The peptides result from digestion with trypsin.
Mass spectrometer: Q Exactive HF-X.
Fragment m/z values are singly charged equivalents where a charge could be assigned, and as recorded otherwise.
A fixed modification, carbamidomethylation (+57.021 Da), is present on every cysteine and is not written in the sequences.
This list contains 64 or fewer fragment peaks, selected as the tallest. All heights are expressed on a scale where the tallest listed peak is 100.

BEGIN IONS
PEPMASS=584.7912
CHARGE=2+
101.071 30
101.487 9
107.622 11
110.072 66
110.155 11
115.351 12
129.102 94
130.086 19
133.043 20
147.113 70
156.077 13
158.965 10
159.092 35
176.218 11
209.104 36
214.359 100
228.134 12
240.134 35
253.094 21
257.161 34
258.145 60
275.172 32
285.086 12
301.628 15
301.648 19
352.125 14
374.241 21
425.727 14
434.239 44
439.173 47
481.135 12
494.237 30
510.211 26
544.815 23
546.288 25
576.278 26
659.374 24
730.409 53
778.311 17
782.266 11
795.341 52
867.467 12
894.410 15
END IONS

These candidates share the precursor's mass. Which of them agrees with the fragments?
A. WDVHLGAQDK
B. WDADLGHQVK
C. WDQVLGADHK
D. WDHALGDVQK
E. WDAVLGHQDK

D; WDHALGDVQK. b and y ions with a match: 3 for A, 5 for B, 3 for C, 12 for D and 3 for E.

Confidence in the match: almost certain
What each peak is: {"101.071": "immonium Q", "110.072": "immonium H", "129.102": "y1-H2O", "130.086": "y1-NH3", "147.113": "y1", "159.092": "immonium W", "209.104": "internal HA", "228.134": "internal VQ", "253.094": "internal DH", "257.161": "y2-H2O", "258.145": "y2-NH3", "275.172": "y2", "374.241": "y3", "425.727": "y8-NH3²⁺", "434.239": "y8²⁺", "439.173": "b3", "510.211": "b4", "546.288": "y5", "576.278": "prec-NH3²⁺", "659.374": "y6", "730.409": "y7", "795.341": "b7", "867.467": "y8", "894.410": "b8"}